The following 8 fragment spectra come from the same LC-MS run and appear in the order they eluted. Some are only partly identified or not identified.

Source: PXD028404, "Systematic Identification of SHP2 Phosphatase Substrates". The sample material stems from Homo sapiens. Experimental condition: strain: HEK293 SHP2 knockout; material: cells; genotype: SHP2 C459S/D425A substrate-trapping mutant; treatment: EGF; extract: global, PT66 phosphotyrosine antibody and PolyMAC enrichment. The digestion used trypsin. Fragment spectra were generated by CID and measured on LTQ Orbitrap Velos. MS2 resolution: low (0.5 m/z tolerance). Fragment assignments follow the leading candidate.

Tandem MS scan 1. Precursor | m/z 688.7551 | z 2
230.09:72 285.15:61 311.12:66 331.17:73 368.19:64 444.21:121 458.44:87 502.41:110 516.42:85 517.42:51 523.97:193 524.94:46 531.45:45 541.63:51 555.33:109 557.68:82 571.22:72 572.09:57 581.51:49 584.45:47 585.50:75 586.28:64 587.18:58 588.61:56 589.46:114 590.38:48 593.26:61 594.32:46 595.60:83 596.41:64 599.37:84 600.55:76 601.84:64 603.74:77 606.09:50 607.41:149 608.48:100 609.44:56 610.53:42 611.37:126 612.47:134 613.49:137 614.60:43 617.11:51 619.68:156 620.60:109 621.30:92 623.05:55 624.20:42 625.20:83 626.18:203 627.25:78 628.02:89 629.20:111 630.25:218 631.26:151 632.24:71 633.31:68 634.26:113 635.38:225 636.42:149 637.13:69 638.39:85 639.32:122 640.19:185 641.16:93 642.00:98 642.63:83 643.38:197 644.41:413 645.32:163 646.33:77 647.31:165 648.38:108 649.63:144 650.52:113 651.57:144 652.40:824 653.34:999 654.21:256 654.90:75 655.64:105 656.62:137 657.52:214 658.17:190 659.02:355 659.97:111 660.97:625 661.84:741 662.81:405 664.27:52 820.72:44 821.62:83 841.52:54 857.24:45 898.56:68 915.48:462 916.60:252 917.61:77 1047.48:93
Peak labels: 331.17 -> b2 | 444.21 -> b3-H2O | 458.44 -> y8 2+ | 502.41 -> y4 | 523.97 -> y9 2+ | 571.22 -> y5-H2O | 589.46 -> y5 | 590.38 -> y5 iso1 | 607.41 -> y10 2+ | 857.24 -> b7-H2O | 915.48 -> y8 | 916.60 -> y8 iso1
Best hit: YS(+79.97)MPDNSPETR (prob. 80%) or Y(+79.97)SMPDNSPETR (prob. 10%)
The fragments leave the site open.

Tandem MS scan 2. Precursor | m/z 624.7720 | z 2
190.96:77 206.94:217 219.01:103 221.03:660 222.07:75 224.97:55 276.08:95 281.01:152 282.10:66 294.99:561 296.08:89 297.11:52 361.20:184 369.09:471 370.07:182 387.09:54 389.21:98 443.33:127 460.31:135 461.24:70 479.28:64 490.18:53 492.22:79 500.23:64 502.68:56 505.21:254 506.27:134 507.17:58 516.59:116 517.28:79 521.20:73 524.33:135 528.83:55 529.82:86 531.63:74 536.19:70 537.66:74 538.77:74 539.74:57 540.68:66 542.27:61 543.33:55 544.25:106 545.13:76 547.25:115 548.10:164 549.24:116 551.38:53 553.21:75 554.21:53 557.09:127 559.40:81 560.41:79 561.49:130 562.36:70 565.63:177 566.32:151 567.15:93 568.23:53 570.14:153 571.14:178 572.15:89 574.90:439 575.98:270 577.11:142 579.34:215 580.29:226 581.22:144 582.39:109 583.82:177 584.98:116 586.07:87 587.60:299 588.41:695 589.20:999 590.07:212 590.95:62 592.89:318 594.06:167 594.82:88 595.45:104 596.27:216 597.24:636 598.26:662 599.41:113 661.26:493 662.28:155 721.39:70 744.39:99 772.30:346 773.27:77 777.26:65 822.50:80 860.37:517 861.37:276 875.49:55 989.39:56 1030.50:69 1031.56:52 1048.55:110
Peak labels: 190.96 -> a2 | 219.01 -> b2 | 276.08 -> b3 | 361.20 -> a4 | 389.21 -> b4 | 460.31 -> b5 | 505.21 -> y3 | 551.38 -> y10 2+ | 588.41 -> b6 | 661.26 -> y5 | 662.28 -> y5 iso1 | 744.39 -> b8 | 860.37 -> y7 | 861.37 -> y7 iso1 | 1030.50 -> y9 | 1031.56 -> y9 iso1
Best hit: M(+15.99)AGIAQGVY(+79.97)SR (prob. 75%) or M(+15.99)AGIAQGVYS(+79.97)R (prob. 25%)
The fragments leave the site open.

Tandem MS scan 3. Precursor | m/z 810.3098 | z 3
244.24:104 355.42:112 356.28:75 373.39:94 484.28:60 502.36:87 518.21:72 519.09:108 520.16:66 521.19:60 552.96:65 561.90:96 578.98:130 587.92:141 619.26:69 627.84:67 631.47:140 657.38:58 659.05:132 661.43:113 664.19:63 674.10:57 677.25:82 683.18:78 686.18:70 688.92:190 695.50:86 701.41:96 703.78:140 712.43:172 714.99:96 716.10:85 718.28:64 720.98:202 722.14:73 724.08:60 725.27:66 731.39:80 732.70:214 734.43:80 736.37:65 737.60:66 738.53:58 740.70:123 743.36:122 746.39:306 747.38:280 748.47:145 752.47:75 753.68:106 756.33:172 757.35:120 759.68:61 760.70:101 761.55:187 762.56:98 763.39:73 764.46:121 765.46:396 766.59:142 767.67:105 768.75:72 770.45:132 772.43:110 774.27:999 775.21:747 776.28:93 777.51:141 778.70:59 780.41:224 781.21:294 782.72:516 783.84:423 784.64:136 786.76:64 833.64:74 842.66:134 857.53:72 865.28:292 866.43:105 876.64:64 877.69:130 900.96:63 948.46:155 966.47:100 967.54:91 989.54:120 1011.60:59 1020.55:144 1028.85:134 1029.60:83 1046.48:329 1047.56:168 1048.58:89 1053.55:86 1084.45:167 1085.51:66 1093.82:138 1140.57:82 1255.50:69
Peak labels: 244.24 -> y2 | 373.39 -> y3 | 484.28 -> y4-H2O | 502.36 -> y4 | 587.92 -> y10 2+ | 619.26 -> b10-H2O 2+ | 631.47 -> y5 | 688.92 -> y12 2+ | 718.28 -> b5-H2O | 720.98 -> b12 2+ | 732.70 -> y13 2+ | 736.37 -> b5 | 746.39 -> y6 | 782.72 -> y14 2+ | 842.66 -> b14 2+ | 857.53 -> y7-H2O | 865.28 -> b6 | 866.43 -> b6 iso1 | 948.46 -> b7-H2O | 966.47 -> b7 | 989.54 -> y8 | 1028.85 -> b17 2+ | 1046.48 -> y9 | 1047.56 -> y9 iso1 | 1053.55 -> b8 | 1093.82 -> b18 2+ | 1140.57 -> b9 | 1255.50 -> b10
Best hit: IYY(+79.97)SEETSSDQGNEDEEEPK (prob. 55%) or IY(+79.97)YSEETSSDQGNEDEEEPK (prob. 40%)
The fragments leave the site open.

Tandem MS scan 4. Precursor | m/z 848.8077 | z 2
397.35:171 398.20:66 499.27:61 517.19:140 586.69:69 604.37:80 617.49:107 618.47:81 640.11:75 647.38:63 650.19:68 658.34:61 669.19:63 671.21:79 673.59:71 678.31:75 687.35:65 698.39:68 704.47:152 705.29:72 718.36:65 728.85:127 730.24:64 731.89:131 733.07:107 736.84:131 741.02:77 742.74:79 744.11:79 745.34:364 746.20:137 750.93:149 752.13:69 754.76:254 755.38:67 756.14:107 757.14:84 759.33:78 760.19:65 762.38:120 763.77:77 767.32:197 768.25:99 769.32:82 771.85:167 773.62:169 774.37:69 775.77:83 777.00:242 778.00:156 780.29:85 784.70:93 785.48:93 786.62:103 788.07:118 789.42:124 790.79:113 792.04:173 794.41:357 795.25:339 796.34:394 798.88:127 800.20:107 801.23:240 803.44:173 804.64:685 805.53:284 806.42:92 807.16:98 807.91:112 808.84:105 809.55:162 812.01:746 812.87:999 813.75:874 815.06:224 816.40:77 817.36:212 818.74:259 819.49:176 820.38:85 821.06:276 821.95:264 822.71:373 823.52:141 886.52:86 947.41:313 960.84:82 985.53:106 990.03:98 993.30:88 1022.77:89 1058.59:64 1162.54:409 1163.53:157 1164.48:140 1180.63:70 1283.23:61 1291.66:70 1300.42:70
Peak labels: 397.35 -> y3 | 517.19 -> b4-H2O | 604.37 -> b5-H2O | 617.49 -> y5 | 687.35 -> y6-NH3 | 704.47 -> y6 | 705.29 -> y6 iso1 | 947.41 -> y7 | 993.30 -> b7 | 1058.59 -> y8-NH3 | 1162.54 -> y9 | 1163.53 -> y9 iso1 | 1291.66 -> y10 | 1300.42 -> b10
Best hit: (+42.01)-M(+15.99)DTESQY(+79.97)SGYSYK (prob. 90%)
Modifications: acetylation on the N-terminus, oxidation on M1 and phosphorylation on Y7 | Intensity explained: 12% | Cleavages seen: 6 of 12 | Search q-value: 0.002 | Order not fixed by the main ion series: M1-T3, S5-Q6, G9-Y10, S11-K13

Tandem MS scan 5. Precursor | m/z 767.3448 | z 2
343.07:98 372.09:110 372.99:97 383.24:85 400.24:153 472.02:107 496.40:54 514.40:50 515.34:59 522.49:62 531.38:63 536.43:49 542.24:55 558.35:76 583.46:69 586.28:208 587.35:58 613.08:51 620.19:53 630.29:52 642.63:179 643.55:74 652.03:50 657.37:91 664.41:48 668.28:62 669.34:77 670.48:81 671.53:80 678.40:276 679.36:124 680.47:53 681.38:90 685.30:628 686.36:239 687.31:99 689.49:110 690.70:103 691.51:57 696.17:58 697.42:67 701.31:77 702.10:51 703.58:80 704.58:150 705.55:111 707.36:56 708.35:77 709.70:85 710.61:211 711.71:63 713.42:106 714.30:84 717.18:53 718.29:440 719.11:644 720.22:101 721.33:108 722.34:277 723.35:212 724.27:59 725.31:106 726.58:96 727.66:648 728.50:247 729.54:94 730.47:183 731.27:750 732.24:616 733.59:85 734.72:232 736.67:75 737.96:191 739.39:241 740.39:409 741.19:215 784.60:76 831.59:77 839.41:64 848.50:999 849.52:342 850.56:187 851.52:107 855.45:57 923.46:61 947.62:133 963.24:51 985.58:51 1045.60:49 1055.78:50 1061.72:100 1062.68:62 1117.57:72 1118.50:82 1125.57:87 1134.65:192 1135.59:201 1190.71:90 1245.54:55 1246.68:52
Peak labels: 372.09 -> a3 | 383.24 -> b3-NH3 | 400.24 -> b3 | 522.49 -> y4 | 689.49 -> y11 2+ | 718.29 -> p-H3PO4 2+ | 739.39 -> y6-NH3 | 1117.57 -> y9-NH3 | 1125.57 -> b9 | 1134.65 -> y9 | 1245.54 -> y10-H2O | 1246.68 -> y10-H2O iso1
Best hit: RNEPNS(+79.97)YAISFR (prob. 40%) or RNEPNSY(+79.97)AISFR (prob. 35%) or RNEPNSYAIS(+79.97)FR (prob. 10%)
The fragments leave the site open.

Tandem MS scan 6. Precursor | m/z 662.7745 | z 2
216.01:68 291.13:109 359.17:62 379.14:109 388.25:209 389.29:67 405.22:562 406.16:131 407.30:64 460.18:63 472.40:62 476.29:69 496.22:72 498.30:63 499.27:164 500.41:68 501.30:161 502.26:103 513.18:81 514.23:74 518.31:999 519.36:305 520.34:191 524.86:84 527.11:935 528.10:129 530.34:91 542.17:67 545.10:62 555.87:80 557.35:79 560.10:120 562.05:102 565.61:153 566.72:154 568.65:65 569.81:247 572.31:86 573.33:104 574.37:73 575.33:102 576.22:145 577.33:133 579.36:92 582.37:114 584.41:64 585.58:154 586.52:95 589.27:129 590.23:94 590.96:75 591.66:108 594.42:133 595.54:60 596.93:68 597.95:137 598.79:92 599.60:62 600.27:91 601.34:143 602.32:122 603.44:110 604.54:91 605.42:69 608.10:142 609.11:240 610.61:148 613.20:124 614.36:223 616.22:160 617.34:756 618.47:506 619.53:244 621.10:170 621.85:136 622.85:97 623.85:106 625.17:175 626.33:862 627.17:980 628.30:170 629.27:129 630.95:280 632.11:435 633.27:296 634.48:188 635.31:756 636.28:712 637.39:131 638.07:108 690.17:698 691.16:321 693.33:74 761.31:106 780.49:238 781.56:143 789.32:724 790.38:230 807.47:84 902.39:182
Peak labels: 216.01 -> y2-H2O | 291.13 -> y3 | 405.22 -> y4 | 406.16 -> y4 iso1 | 518.31 -> y5 | 519.36 -> y5 iso1 | 527.11 -> b4-H2O | 528.10 -> b4-H2O iso1 | 545.10 -> b4 | 617.34 -> y6 | 690.17 -> b5-H2O | 691.16 -> b5-H2O iso1 | 780.49 -> y7 | 781.56 -> y7 iso1 | 789.32 -> b6-H2O | 790.38 -> b6-H2O iso1 | 902.39 -> b7-H2O
Best hit: EGDY(+79.97)YVLNGSK (prob. 99%)
Modifications: phosphorylation on Y4 | Intensity explained: 33% | Cleavages seen: 5 of 10 | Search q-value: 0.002 | Order not fixed by the main ion series: E1-Y4, G9-K11

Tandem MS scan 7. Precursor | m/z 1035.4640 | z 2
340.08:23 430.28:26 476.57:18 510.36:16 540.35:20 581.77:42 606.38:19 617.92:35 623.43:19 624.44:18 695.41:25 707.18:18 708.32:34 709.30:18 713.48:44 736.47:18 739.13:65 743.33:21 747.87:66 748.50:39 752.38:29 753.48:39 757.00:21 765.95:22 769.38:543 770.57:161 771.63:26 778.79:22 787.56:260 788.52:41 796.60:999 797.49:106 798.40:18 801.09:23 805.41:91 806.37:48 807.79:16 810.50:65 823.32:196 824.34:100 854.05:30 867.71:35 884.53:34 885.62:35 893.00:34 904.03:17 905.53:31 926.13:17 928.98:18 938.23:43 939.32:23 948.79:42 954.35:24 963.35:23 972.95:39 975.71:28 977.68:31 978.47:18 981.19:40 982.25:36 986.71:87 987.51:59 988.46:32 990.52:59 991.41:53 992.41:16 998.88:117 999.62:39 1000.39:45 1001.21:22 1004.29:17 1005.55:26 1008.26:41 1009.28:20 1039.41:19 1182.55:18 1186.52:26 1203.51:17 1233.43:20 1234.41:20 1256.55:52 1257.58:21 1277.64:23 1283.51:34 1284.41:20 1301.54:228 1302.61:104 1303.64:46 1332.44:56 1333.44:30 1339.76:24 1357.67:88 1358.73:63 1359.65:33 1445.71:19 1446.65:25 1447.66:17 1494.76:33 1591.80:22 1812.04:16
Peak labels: 430.28 -> y4 | 695.41 -> b6-H2O | 713.48 -> b6 | 752.38 -> y7-NH3 | 769.38 -> y7 | 770.57 -> y7 iso1 | 787.56 -> y13-H2O 2+ | 796.60 -> y13 2+ | 854.05 -> y14 2+ | 884.53 -> y8 | 1186.52 -> b9 | 1256.55 -> y10 | 1257.58 -> y10 iso1 | 1283.51 -> b10-H2O | 1284.41 -> b10-H2O iso1 | 1301.54 -> b10 | 1302.61 -> b10 iso1 | 1339.76 -> y11-H2O | 1357.67 -> y11 | 1358.73 -> y11 iso1 | 1591.80 -> y13
Best hit: TYVDPHTY(+79.97)EDPNQAVLK (prob. 98%)
Modifications: phosphorylation on Y8 | Intensity explained: 50% | Cleavages seen: 7 of 16 | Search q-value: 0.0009 | Order not fixed by the main ion series: T1-V3, P5-H6, Y8-E9, P11-Q13, A14-K17

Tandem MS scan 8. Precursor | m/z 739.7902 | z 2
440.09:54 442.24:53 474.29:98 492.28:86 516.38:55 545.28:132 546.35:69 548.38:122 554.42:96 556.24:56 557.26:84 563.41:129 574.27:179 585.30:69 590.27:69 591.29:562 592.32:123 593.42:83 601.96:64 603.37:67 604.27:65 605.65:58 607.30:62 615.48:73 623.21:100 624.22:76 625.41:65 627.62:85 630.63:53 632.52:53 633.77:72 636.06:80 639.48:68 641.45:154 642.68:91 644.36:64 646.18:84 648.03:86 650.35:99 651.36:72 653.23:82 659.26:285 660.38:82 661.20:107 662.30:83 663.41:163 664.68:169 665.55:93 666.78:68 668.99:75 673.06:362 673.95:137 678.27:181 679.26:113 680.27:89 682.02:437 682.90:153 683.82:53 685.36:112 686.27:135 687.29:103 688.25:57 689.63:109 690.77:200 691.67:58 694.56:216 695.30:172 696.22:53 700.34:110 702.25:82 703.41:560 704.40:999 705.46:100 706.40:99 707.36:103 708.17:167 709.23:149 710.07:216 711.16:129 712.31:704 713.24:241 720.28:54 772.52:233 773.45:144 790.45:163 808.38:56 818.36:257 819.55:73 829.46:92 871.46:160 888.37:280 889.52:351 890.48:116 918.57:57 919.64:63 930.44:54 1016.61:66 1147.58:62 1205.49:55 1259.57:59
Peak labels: 492.28 -> b5-H3PO4 | 574.27 -> y5-NH3 | 590.27 -> b5 | 591.29 -> y5 | 592.32 -> y5 iso1 | 661.20 -> b6 | 704.40 -> y6 | 705.46 -> y6 iso1 | 790.45 -> b8-H3PO4 | 818.36 -> y7 | 819.55 -> y7 iso1 | 871.46 -> y8-H2O or b8-NH3 | 888.37 -> b8 | 889.52 -> y8 | 890.48 -> y8 iso1 | 918.57 -> b9-H3PO4 | 1259.57 -> b11
Best hit: SS(+79.97)TSFANIQENSN (prob. 35%) or SSTS(+79.97)FANIQENSN (prob. 30%) or SST(+79.97)SFANIQENSN (prob. 25%) or S(+79.97)STSFANIQENSN (prob. 10%)
The fragments leave the site open.